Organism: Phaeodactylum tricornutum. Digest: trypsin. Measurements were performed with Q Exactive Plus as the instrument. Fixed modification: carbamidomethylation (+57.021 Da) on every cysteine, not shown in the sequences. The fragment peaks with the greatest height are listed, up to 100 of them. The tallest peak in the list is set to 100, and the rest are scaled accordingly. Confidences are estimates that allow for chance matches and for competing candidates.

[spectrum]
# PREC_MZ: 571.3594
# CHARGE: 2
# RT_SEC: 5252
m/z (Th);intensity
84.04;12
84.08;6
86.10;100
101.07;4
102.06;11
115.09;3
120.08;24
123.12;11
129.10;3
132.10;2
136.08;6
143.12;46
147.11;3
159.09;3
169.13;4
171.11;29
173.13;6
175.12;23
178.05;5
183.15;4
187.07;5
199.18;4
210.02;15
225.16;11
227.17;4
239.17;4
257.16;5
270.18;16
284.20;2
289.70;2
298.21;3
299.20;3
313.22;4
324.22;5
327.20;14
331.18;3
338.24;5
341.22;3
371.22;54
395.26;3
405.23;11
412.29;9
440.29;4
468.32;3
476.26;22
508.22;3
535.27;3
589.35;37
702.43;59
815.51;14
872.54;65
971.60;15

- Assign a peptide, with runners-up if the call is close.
  GLVGILLAMVR (99%)

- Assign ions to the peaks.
  86.10: imm L/I, 143.12: a2, 171.11: b2, 175.12: y1, 199.18: internal-IL-CO, 227.17: internal-IL, 257.16: y2-NH3, 270.18: b3, 284.20: internal-GIL, 298.21: internal-LLA, 299.20: a4, 327.20: b4, 405.23: y3, 412.29: a5, 440.29: b5, 476.26: y4, 589.35: y5, 702.43: y6, 815.51: y7, 872.54: y8, 971.60: y9

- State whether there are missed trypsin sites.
  No missed sites.

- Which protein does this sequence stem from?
  Domain of unknown function at the cortex 1 domain-containing protein (PHATRDRAFT_48211, B7G6C7), residues 131 to 141.

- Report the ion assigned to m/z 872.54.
  Ion y8 is the peak at m/z 872.54: the last 8 residues (GILLAMVR), charge 1+.